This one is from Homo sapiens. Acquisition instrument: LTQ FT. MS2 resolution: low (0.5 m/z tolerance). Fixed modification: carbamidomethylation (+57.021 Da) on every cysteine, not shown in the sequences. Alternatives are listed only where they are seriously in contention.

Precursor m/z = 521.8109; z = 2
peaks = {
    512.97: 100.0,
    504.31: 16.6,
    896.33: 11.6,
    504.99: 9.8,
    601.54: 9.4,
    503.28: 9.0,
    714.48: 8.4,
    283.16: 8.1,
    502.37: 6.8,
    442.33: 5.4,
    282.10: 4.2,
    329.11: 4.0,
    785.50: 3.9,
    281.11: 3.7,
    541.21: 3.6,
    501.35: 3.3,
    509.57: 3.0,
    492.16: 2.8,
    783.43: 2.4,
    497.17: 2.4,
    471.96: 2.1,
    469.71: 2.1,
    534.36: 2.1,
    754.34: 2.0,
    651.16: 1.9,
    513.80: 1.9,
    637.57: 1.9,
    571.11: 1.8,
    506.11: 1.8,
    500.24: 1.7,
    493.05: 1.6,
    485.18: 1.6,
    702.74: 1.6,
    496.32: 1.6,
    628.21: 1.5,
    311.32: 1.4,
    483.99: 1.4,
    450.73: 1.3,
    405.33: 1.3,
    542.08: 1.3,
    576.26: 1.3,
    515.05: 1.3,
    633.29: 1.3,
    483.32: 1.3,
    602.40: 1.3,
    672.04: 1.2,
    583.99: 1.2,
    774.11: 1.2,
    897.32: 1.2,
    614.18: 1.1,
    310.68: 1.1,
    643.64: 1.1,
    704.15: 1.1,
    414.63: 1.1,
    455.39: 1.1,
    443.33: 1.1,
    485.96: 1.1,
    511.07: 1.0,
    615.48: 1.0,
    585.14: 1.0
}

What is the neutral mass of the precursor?
1041.607 Da, found by subtracting 1.00728 from the m/z and multiplying the difference by 2.

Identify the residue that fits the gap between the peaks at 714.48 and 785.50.
A residue mass of 71.04, that of alanine (A), matches the observed gap of 71.02.

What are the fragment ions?
329.11: b4; 442.33: b5; 443.33: b5 isotope; 502.37: y4; 512.97: precursor-H2O++; 541.21: b6; 542.08: b6 isotope; 601.54: y5; 602.40: y5 isotope; 714.48: y6; 783.43: b8; 785.50: y7; 896.33: b9; 897.32: b9 isotope

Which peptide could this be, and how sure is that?
GISALVEIP[Oxidation]K
Chance of being right: 0.99